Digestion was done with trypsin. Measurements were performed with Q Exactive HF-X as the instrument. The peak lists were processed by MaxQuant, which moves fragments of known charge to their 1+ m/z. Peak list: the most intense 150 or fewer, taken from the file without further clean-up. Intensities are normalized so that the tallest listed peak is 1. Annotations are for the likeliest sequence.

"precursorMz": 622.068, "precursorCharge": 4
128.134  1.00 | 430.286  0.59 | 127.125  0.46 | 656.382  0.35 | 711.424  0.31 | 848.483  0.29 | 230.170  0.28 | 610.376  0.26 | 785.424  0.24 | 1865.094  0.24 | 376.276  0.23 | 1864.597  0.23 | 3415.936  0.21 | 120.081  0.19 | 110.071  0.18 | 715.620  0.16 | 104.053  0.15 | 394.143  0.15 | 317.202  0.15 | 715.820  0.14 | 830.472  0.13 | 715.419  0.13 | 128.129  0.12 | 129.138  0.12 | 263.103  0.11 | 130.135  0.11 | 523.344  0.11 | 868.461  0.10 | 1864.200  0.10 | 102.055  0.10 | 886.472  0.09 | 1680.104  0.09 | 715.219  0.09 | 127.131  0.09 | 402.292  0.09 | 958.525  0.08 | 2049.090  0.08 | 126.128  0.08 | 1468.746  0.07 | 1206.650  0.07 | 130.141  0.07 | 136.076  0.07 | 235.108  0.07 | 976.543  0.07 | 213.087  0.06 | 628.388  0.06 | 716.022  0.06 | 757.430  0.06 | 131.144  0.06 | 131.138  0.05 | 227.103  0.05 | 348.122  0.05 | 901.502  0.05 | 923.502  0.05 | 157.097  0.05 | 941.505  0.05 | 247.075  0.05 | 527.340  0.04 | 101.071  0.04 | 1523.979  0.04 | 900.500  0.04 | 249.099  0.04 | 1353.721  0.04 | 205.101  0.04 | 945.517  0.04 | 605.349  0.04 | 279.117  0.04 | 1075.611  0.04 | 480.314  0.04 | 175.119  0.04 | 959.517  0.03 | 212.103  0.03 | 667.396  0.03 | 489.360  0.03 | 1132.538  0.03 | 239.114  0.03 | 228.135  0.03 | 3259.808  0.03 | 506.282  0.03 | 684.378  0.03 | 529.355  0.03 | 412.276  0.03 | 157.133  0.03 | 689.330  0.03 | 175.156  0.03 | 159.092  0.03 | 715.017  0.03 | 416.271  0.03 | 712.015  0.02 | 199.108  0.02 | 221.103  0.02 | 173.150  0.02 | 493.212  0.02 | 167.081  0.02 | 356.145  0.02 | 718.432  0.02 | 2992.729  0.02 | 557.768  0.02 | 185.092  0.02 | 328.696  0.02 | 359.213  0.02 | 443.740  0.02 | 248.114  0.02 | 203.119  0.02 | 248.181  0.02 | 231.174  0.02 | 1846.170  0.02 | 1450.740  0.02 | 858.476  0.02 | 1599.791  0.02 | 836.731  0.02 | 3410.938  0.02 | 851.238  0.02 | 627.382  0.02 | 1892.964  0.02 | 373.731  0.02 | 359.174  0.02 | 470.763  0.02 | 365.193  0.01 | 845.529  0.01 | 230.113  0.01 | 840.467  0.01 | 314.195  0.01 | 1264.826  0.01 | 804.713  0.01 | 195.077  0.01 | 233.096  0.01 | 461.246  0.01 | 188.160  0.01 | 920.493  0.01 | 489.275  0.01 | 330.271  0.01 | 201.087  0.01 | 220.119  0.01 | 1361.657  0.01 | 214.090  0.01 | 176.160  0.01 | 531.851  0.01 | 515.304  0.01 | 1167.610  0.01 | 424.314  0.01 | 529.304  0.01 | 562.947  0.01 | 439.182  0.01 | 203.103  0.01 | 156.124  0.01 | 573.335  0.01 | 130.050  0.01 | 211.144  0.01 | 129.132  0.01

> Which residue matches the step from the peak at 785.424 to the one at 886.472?
A gap of 101.048 fits threonine (T), residue mass 101.048.

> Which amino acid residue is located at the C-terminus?
Lysine, K.

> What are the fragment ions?
128.134 tag reporter, 430.286 b2+, 127.125 tag reporter, 656.382 b4+, 711.424 y4+, 848.483 y5+, 230.170 intact tag, 610.376 y3+, 785.424 b5+, 376.276 y1+, 120.081 imm. F, 110.071 imm. H, 104.053 imm. M, 394.143 int(MDF), 317.202 b1+, 830.472 y5-H2O+, 128.129 tag reporter, 129.138 tag reporter, 263.103 int(DF), 130.135 tag reporter, 523.344 y2+, 868.461 b6-H2O+, 102.055 imm. E, 886.472 b6+, 127.131 tag reporter, 402.292 a2+, 958.525 y6-H2O+, 126.128 tag reporter, 1468.746 y10+, 1206.650 y8+, 130.141 tag reporter, 235.108 int(SF), 976.543 y6+, 628.388 a4+, 757.430 a5+, 131.144 tag reporter, 131.138 tag reporter, 227.103 int(PE), 348.122 int(TMD), 247.075 int(MD), 527.340 b3+, 101.071 imm. Q, 1353.721 y9+, 205.101 int(TM-CO), 279.117 int(FM), 1075.611 y7+, 1132.538 b8+, 239.114 int(HT), 228.135 int(VQ), 412.276 b2-H2O+, 199.108 int(PE-CO), 221.103 int(HT-H2O), 493.212 int(DFMV), 356.145 int(PEE), 231.174 intact tag M+1, 1450.740 y10-H2O+, 858.476 a6+, 1599.791 y11+, 359.174 int(MVQ), 365.193 int(VQH), 233.096 int(TM), 529.304 y7-H2O++, 211.144 int(LP), 129.132 tag reporter

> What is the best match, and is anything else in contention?
[TMT6plex]-SLPEETMDFMVQHTSFK[TMT6plex]
Reliability: 0.99

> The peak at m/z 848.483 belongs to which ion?
The ion y5+ accounts for m/z 848.483: the last 5 residues (HTSFK), charge 1+.